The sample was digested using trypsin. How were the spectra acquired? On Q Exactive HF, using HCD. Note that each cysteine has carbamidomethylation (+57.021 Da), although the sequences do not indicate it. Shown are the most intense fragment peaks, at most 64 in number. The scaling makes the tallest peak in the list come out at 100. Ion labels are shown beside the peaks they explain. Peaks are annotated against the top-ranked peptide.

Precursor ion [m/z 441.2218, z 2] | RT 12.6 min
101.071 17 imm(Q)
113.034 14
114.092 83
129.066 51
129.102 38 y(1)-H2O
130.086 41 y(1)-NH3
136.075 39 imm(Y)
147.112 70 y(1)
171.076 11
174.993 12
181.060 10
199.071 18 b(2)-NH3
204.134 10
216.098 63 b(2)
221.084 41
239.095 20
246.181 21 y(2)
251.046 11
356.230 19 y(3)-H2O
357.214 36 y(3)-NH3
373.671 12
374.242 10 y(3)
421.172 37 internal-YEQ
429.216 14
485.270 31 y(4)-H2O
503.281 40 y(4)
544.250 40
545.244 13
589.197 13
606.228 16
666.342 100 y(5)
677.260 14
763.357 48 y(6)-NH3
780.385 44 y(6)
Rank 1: TNYEQVK (confident)
Modified residues: none
Calculated monoisotopic mass: 880.4290 Da
Precursor error: +0.0 ppm
Intensity explained: 64%
Bonds covered: 6 of 6
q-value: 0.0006
Observed mass: 880.429 Da
Order not fixed by the main ion series: none